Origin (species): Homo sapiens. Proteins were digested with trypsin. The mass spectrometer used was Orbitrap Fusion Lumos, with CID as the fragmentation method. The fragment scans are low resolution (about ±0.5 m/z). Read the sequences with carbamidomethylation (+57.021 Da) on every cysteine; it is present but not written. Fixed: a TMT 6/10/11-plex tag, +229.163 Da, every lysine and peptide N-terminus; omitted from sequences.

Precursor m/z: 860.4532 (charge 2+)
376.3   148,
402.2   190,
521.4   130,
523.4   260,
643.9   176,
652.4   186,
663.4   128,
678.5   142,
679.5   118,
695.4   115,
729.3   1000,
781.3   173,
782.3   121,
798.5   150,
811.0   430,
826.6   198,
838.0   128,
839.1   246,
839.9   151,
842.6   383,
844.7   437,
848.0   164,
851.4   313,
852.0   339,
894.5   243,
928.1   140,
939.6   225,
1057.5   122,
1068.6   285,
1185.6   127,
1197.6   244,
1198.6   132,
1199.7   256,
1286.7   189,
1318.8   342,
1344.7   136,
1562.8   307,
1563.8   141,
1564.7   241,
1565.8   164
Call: GDFNYLEEFK
Estimated probability: 99%
Mods: only the fixed ones
Share of listed intensity explained: 34%
Cleavages seen: 7 of 9
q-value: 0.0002
Protein: Spatacsin (SPG11, Q96JI7)
Protein's organism: Homo sapiens
Order taken from the database: G1-D2, F3-N4
Marked peaks: [(376.3, "y1"), (402.2, "b2"), (521.4, "a3"), (523.4, "y2"), (652.4, "y3"), (663.4, "b4"), (851.4, "precursor-H2O^2"), (894.5, "y5"), (939.6, "b6"), (1057.5, "y6"), (1068.6, "b7"), (1197.6, "b8"), (1198.6, "b8 M+1"), (1318.8, "y8"), (1344.7, "b9")]